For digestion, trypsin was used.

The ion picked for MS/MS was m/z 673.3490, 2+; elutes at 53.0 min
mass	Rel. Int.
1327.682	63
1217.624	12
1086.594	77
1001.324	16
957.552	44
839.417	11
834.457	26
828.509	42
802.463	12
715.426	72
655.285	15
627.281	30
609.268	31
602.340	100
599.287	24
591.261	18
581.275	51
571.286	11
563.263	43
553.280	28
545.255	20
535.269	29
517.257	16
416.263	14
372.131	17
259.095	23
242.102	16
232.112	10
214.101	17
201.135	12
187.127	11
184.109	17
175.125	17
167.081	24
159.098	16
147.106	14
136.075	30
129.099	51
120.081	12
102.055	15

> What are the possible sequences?
QMEEIIWQLR - 0.99

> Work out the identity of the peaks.
602.340: y4
1086.594: y8
715.426: y5
957.552: y7
828.509: y6
102.055: imm(E)
416.263: y3
232.112: a2

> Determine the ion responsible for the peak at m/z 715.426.
That's y5 at m/z 715.426, in other words the last 5 residues (IWQLR), charge 1+.

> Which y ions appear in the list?
y3, y4, y5, y6, y7 and y8.